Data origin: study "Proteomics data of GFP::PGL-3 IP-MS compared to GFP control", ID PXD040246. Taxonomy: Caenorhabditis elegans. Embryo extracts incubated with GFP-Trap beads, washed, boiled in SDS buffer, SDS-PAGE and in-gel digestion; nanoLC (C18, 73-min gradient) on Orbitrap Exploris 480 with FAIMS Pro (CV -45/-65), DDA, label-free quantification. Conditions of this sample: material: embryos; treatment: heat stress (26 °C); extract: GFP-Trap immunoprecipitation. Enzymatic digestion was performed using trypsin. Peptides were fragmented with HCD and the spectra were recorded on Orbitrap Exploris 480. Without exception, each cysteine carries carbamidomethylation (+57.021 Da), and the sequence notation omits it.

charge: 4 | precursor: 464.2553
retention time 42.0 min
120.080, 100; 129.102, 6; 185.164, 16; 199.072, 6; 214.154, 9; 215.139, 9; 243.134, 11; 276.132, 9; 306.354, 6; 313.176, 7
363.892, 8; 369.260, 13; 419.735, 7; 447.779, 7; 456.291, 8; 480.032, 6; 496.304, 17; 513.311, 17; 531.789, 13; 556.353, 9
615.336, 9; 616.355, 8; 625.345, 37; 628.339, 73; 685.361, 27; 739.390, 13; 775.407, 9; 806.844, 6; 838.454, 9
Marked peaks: {"625.345": "y5", "313.176": "y5++", "739.390": "y6", "838.454": "y7", "419.735": "y7++", "369.260": "b3", "456.291": "b4", "513.311": "b5", "628.339": "b6", "775.407": "b7", "615.336": "b11++", "129.102": "y1-H2O", "531.789": "y9-NH3++", "120.080": "b2-NH3++", "276.132": "int FQ"}
Sequence: RVLSGDFQIVNPHMLK (confidence 0.99)
Chemical formula: C83H136N24O22S | Calculated mass: 1852.9982 Da | Precursor mass error: -3.3 ppm | From protein: Ribonucleoside-diphosphate reductase large subunit (rnr-1, Q03604) | Location: 634-649 | Organism: Caenorhabditis elegans | Observed mass: 1852.992 Da | Order taken from the database: R1-L3, Q8-I9, P12-K16